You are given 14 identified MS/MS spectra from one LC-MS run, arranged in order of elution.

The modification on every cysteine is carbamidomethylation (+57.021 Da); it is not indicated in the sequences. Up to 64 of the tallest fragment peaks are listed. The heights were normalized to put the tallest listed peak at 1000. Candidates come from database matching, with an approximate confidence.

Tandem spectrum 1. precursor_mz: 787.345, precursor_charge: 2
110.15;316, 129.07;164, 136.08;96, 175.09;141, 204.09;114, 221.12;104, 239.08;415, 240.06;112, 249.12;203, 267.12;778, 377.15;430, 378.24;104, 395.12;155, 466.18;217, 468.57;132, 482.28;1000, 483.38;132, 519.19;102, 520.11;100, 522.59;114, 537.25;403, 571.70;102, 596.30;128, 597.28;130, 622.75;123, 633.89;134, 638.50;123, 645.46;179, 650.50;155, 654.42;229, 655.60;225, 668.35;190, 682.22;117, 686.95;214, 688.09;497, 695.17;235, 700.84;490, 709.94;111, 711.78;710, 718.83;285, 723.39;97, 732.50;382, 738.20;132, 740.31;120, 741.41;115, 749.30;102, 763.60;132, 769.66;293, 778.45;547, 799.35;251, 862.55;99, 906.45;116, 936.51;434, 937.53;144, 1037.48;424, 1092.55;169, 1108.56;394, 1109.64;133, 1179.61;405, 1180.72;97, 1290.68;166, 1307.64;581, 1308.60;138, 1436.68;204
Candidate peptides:
1. HEQAATHMADGYSR (99%)
Source protein: Acetolactate synthase large subunit (ilvI, P57321) | Observed mass: 1572.675 Da | Residues whose order the peaks leave open: G11-S13
Identified fragments: 136.08 = imm Y, 175.09 = y1, 239.08 = a2, 249.12 = b2-H2O, 267.12 = b2, 377.15 = b3-H2O, 395.12 = b3, 466.18 = b4, 482.28 = y4, 483.38 = y4 13C, 519.19 = b5-H2O or y9 2+, 537.25 = b5, 597.28 = y5, 645.46 = y12-H2O 2+, 654.42 = y12 2+, 668.35 = y6, 718.83 = y13 2+, 778.45 = precursor-H2O 2+, 799.35 = y7, 906.45 = b8, 936.51 = y8, 937.53 = y8 13C, 1037.48 = y9, 1092.55 = b10, 1108.56 = y10, 1109.64 = y10 13C, 1179.61 = y11, 1180.72 = y11 13C, 1307.64 = y12, 1308.60 = y12 13C, 1436.68 = y13

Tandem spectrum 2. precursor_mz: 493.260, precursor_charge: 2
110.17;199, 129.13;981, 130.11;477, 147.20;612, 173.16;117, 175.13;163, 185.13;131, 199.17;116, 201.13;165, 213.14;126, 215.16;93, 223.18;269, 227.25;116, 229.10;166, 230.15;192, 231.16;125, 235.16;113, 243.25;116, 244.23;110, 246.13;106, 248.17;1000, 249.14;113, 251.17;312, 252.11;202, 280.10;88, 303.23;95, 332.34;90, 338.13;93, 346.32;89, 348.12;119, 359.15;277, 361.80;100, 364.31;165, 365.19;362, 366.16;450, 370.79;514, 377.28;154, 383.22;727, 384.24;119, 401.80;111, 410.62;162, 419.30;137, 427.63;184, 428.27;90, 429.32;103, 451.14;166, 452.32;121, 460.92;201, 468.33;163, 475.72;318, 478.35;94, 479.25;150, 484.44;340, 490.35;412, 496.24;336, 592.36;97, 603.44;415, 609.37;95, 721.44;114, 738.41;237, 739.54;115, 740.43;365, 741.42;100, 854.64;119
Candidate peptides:
1. MNHIIETK (99%)
Source protein: RutC family protein BU371 (BU371, P57452) | Observed mass: 984.505 Da | Residues whose order the peaks leave open: none
Identified fragments: 110.17 = imm H, 129.13 = y1-H2O, 147.20 = y1, 229.10 = b2-NH3, 246.13 = b2, 248.17 = y2, 365.19 = b3-H2O, 366.16 = b3-NH3, 370.79 = y6 2+, 377.28 = y3, 383.22 = b3, 384.24 = b3 13C, 468.33 = a4, 478.35 = b4-H2O, 479.25 = b4-NH3, 484.44 = precursor-H2O 2+, 490.35 = y4, 496.24 = b4, 592.36 = b5-NH3, 603.44 = y5, 609.37 = b5, 738.41 = b6, 739.54 = b6 13C, 740.43 = y6, 741.42 = y6 13C, 854.64 = y7

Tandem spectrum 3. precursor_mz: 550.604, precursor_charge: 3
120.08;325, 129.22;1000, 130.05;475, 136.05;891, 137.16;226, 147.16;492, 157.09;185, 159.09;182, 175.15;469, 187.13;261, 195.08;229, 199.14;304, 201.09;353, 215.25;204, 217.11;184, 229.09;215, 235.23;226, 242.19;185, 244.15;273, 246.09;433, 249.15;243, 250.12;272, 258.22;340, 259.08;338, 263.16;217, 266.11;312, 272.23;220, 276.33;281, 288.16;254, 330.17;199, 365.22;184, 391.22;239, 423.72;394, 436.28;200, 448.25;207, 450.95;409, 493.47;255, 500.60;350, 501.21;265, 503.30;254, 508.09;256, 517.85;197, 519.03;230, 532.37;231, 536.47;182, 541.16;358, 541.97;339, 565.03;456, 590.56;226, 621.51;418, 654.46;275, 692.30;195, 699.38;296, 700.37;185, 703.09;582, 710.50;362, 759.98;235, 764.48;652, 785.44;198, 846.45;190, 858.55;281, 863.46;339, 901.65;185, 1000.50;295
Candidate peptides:
1. MNYIGAHVSSSGGLEK (99%)
Source protein: Probable endonuclease 4 (nfo, P57237) | Observed mass: 1648.790 Da | Residues whose order the peaks leave open: L14-E15
Identified fragments: 136.05 = imm Y, 147.16 = y1, 195.08 = y3 2+, 229.09 = b2-NH3, 246.09 = b2, 391.22 = b3-H2O, 500.60 = y10 2+, 503.30 = y5, 536.47 = y11 2+, 565.03 = y12 2+, 621.51 = y13 2+, 703.09 = y14 2+, 759.98 = y15 2+, 764.48 = y8, 846.45 = y9-NH3, 863.46 = y9, 1000.50 = y10

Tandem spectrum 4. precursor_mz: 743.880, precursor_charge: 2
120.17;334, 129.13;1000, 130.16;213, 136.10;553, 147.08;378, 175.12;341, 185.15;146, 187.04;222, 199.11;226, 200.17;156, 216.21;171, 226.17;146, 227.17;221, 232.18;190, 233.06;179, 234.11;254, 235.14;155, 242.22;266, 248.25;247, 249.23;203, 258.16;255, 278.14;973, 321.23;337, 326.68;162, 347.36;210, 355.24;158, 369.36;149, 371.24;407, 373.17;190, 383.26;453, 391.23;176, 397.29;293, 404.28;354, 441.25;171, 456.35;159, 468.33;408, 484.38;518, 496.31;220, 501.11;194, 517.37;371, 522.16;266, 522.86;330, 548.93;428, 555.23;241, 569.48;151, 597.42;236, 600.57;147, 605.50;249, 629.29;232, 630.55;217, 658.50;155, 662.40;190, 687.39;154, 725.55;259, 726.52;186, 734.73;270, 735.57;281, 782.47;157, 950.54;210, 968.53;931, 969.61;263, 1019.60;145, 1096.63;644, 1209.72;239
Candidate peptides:
1. YNLKGENISFSSK (99%)
Source protein: Enolase (eno, P57492) | Observed mass: 1485.745 Da | Residues whose order the peaks leave open: Y1-N2, N7-I8
Identified fragments: 120.17 = imm F, 129.13 = y1-H2O, 147.08 = y1, 216.21 = y2-H2O, 234.11 = y2, 278.14 = b2, 321.23 = y3, 373.17 = b3-H2O, 391.23 = b3, 456.35 = y8 2+, 468.33 = y4, 548.93 = y10 2+, 555.23 = y5, 605.50 = y11 2+, 687.39 = b6-H2O, 782.47 = y7, 950.54 = y9-H2O, 968.53 = y9, 969.61 = y9 13C, 1019.60 = b9, 1096.63 = y10, 1209.72 = y11

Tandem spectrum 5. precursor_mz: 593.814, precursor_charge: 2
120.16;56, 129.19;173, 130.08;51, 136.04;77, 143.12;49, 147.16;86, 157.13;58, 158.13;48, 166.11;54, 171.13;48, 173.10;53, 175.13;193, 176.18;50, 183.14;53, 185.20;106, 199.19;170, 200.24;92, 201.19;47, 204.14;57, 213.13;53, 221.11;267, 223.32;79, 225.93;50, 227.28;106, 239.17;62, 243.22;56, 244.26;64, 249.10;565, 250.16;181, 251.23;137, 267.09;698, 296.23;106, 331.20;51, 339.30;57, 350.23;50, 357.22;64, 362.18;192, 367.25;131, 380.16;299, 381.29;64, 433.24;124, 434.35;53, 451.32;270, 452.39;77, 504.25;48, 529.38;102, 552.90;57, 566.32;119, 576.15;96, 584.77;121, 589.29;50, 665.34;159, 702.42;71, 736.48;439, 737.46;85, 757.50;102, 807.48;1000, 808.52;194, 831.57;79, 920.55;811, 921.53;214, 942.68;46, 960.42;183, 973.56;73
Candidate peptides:
1. EHLAAVDYLR (99%)
Source protein: Protein translocase subunit SecA (secA, P57297) | Observed mass: 1185.613 Da | Residues whose order the peaks leave open: D7-L9
Identified fragments: 136.04 = imm Y, 157.13 = y1-H2O, 175.13 = y1, 239.17 = a2, 249.10 = b2-H2O, 267.09 = b2, 362.18 = b3-H2O, 380.16 = b3, 381.29 = b3 13C, 433.24 = b4-H2O or y3-H2O, 451.32 = y3 or b4, 504.25 = b5-H2O, 529.38 = y9 2+, 566.32 = y4, 584.77 = precursor-H2O 2+, 665.34 = y5, 736.48 = y6, 737.46 = y6 13C, 807.48 = y7, 808.52 = y7 13C, 920.55 = y8, 921.53 = y8 13C

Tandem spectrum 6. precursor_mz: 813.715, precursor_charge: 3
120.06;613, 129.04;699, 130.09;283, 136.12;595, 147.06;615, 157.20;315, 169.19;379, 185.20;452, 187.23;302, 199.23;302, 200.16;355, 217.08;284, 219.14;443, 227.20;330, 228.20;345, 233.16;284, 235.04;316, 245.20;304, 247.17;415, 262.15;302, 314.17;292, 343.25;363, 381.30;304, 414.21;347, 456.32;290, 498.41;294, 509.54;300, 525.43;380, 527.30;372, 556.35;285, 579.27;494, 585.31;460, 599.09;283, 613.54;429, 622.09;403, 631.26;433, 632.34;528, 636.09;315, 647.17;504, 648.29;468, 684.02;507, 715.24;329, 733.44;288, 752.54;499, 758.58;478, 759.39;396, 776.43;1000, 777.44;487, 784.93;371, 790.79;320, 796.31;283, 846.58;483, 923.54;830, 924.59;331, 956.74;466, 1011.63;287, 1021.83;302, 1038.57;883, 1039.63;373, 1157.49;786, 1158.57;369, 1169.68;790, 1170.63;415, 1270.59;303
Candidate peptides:
1. SPDNIKEDEEIMDFGDESIKK (90%)
Source protein: Phosphoglycerate kinase (pgk, P57525) | Observed mass: 2438.123 Da | Residues whose order the peaks leave open: D3-N4, K6-E10, G15-K20
Identified fragments: 120.06 = imm F, 147.06 = y1, 157.20 = a2, 185.20 = b2, 414.21 = b4, 527.30 = b5, 579.27 = b10 2+, 585.31 = y10 2+, 636.09 = b11 2+, 752.54 = y19 3+, 776.43 = y7, 777.44 = y7 13C, 784.93 = y20 3+, 923.54 = y8, 924.59 = y8 13C, 1011.63 = b9-NH3, 1038.57 = y9, 1039.63 = y9 13C, 1157.49 = b10, 1158.57 = b10 13C, 1169.68 = y10, 1170.63 = y10 13C, 1270.59 = b11

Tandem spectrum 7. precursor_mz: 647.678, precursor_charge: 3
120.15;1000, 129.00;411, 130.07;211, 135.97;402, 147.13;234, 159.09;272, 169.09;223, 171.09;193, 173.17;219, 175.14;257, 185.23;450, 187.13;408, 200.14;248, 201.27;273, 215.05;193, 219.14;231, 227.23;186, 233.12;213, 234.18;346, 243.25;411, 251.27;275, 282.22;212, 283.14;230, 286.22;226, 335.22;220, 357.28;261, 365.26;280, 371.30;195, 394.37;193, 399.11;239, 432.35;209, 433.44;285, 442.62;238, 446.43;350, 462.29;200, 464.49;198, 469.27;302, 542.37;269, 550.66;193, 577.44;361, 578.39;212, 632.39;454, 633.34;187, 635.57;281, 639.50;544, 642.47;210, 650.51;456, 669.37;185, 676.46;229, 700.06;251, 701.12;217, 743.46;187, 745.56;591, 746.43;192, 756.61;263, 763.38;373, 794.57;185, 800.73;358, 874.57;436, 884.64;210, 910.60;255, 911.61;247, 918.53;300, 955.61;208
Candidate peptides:
1. IHNINNGFLNQVIETSK (99%)
Source protein: Dihydrolipoyllysine-residue succinyltransferase component of 2-oxoglutarate dehydrogenase complex (sucB, P57389) | Observed mass: 1940.012 Da | Residues whose order the peaks leave open: I1-H2, I4-G7, N10-Q11, I13-E14
Identified fragments: 120.15 = imm F, 147.13 = y1, 234.18 = y2, 251.27 = b2, 335.22 = y3, 365.26 = b3, 577.44 = y5, 676.46 = y6, 763.38 = b7, 910.60 = b8, 918.53 = y8

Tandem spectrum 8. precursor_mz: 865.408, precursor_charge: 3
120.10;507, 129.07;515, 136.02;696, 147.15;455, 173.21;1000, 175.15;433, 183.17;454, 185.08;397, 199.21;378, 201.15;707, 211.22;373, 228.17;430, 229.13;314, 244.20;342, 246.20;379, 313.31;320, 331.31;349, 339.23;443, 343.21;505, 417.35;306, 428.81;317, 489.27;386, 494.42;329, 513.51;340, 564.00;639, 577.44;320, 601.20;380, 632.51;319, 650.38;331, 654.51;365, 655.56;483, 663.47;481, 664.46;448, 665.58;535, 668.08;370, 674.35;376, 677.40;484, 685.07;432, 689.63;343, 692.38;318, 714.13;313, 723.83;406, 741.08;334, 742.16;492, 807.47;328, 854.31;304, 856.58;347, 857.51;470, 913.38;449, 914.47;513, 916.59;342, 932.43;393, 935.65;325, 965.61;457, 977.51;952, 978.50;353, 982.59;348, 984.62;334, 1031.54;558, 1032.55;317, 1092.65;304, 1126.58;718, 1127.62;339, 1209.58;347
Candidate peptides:
1. SFSSDHATVVIGTSLDPDM(ox)NDTLR (90%)
Source protein: Cell division protein FtsZ (ftsZ, P57308) | Observed mass: 2593.202 Da | Residues whose order the peaks leave open: S1-H6, A7-T8, I11-L15, P17-L23
Identified fragments: 120.10 = imm F, 175.15 = y1, 331.31 = b6 2+, 417.35 = b8 2+, 932.43 = b9 or y17 2+, 977.51 = y8, 978.50 = y8 13C, 1031.54 = b10, 1032.55 = b10 13C, 1092.65 = y9

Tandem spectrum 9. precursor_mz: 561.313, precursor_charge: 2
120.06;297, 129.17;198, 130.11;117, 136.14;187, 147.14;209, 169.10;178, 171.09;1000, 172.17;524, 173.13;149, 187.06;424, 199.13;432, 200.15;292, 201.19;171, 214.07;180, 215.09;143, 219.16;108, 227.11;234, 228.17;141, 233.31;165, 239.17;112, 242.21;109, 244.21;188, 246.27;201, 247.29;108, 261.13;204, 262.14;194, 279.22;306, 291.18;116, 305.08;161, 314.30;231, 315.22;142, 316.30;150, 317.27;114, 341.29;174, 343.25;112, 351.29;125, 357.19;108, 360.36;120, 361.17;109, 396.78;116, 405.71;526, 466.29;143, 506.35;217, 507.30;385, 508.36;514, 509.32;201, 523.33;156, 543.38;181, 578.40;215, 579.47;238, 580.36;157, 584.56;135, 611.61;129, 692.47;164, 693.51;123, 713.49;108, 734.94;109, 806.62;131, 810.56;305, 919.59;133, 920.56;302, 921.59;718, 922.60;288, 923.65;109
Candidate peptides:
1. (pyro)-QSIPEVQLPK (99%)
Source protein: ATP-dependent RNA helicase DeaD (deaD, P57453) | Observed mass: 1120.611 Da | Residues whose order the peaks leave open: Q1-S2, V6-Q7
Identified fragments: 129.17 = y1-H2O, 147.14 = y1, 171.09 = a2, 199.13 = b2, 244.21 = y2, 357.19 = y3, 405.71 = y7 2+, 584.56 = y5, 713.49 = y6, 810.56 = y7

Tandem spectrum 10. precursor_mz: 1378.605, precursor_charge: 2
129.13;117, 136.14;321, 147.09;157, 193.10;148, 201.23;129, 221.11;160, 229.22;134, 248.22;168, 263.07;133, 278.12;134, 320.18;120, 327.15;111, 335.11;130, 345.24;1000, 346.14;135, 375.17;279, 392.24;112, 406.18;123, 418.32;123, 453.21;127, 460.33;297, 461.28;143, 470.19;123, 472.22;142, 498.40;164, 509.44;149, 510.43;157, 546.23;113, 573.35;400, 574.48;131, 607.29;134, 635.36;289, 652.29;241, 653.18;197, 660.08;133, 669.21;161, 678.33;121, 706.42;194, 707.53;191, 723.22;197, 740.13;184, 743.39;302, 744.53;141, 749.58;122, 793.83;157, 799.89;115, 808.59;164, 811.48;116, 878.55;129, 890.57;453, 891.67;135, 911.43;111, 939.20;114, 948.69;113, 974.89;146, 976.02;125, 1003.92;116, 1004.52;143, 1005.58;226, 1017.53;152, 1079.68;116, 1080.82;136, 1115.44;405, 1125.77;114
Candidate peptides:
1. GNYGYNAATDEYGDM(ox)IDFGILDPTK (99%)
Source protein: Chaperonin GroEL (groEL, P25750) | Observed mass: 2755.195 Da | Residues whose order the peaks leave open: G1-Y3, Y5-N6, T9-I16, G19-I20
Identified fragments: 129.13 = y1-H2O, 136.14 = imm Y, 147.09 = y1, 248.22 = y2, 335.11 = b3, 345.24 = y3, 375.17 = b4-NH3, 392.24 = b4, 460.33 = y4, 573.35 = y5, 574.48 = y5 13C, 652.29 = b6-NH3, 669.21 = b6, 723.22 = b7-NH3, 743.39 = y7, 744.53 = y7 13C, 811.48 = b8, 890.57 = y8, 891.67 = y8 13C, 1005.58 = y9

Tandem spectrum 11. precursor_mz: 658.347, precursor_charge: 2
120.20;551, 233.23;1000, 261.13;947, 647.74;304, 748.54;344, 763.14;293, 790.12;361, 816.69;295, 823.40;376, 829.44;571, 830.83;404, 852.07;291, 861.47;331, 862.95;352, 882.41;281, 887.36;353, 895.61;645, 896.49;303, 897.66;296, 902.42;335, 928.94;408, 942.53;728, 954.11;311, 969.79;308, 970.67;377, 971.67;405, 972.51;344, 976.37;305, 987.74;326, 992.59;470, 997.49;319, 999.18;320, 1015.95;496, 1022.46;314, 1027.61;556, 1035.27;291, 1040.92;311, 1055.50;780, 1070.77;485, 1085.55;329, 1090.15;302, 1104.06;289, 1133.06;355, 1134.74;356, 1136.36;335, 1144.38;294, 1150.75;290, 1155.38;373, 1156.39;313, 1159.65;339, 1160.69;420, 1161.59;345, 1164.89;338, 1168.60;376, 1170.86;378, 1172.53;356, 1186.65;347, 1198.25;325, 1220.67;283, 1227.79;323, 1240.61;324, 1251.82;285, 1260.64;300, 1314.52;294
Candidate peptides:
1. LFLINCFNFK (90%)
Source protein: Flagellar motor switch protein FliM (fliM, P57182) | Observed mass: 1314.679 Da | Residues whose order the peaks leave open: L1-F2, N5-N8, F9-K10
Identified fragments: 120.20 = imm F, 233.23 = a2, 261.13 = b2, 829.44 = y6, 942.53 = y7, 1022.46 = b8, 1055.50 = y8

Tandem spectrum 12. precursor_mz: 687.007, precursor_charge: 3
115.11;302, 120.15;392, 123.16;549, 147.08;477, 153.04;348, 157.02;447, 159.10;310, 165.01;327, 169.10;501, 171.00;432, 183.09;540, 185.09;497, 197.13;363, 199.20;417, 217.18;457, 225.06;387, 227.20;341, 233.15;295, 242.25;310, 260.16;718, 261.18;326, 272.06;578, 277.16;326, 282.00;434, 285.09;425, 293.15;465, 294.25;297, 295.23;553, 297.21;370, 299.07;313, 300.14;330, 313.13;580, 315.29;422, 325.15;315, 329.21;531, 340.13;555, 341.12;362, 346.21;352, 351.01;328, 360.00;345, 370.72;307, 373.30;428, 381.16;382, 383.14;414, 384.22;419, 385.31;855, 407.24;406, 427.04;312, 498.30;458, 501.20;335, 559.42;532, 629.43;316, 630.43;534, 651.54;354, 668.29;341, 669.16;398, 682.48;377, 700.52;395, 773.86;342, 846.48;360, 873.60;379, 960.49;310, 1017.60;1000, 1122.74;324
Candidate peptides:
1. M(ox)NESFAQLFEESLKEIK (90%)
Source protein: Small ribosomal subunit protein bS1 (rpsA, P57395) | Observed mass: 2057.999 Da | Residues whose order the peaks leave open: M1-A6, Q7-L8, F9-E10, E11-S12, L13-E15
Identified fragments: 120.15 = imm F, 147.08 = y1, 260.16 = y2, 630.43 = y5, 682.48 = y11 2+, 846.48 = y7, 1122.74 = y9

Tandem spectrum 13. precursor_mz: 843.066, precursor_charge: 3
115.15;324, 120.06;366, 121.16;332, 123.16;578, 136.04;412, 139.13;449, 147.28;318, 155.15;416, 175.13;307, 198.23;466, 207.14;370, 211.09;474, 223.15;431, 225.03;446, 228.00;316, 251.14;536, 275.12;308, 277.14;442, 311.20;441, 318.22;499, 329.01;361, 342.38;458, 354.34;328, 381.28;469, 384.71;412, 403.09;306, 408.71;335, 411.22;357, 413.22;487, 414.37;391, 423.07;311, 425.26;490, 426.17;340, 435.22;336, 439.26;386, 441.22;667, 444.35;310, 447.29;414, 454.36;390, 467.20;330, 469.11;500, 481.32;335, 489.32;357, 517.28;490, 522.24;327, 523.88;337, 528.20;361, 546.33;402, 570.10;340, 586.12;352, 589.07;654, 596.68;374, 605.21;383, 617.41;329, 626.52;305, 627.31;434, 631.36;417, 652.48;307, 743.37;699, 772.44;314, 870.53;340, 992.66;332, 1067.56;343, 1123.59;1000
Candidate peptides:
1. GIFEVLATSGDSNLGGDDFDDALAK (90%)
Source protein: Chaperone protein HscA (hscA, P57660) | Observed mass: 2526.176 Da | Residues whose order the peaks leave open: G1-F3, L6-L14, G15-D20, D21-A24
Identified fragments: 120.06 = imm F, 147.28 = y1, 318.22 = b3, 447.29 = b4, 517.28 = y5, 546.33 = b5, 1123.59 = y11

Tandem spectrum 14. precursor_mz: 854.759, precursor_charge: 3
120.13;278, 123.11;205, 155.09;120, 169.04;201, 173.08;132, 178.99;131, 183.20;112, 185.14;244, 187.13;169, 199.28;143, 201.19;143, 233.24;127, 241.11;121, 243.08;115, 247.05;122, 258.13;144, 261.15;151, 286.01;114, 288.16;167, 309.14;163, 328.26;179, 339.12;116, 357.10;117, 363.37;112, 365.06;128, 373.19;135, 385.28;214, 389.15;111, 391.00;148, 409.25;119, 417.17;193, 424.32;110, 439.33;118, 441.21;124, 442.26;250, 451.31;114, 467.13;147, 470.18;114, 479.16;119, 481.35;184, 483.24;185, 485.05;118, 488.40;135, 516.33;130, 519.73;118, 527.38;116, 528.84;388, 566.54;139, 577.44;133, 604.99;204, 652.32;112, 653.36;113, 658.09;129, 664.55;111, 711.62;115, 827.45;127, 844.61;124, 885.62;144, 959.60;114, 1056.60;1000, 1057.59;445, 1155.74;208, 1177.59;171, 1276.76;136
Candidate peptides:
1. LNQMEDLFGEVMVPSQEVVEIR (90%)
Source protein: Transcription termination/antitermination protein NusG (nusG, P57151) | Observed mass: 2561.255 Da | Residues whose order the peaks leave open: L1-E10, S15-V18, I21-R22
Identified fragments: 120.13 = imm F, 288.16 = y2, 328.26 = a3, 339.12 = b3-NH3, 417.17 = y3, 516.33 = y4, 528.84 = y9 2+, 827.45 = b7-NH3, 959.60 = y8, 1056.60 = y9, 1057.59 = y9 13C, 1155.74 = y10, 1177.59 = b10, 1276.76 = b11

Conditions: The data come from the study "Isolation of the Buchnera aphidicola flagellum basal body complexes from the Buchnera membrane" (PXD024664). The sample originates from Buchnera aphidicola str. APS (Acyrthosiphon pisum). Experimental condition: strain: APS (symbiont of Acyrthosiphon pisum); material: Buchnera cells isolated from pea aphids; host: Acyrthosiphon pisum line LSR1, 4th instar. Digestion of the proteins employed trypsin. The measurements were made on Orbitrap Fusion. The fragment scans are low resolution (about ±0.5 m/z).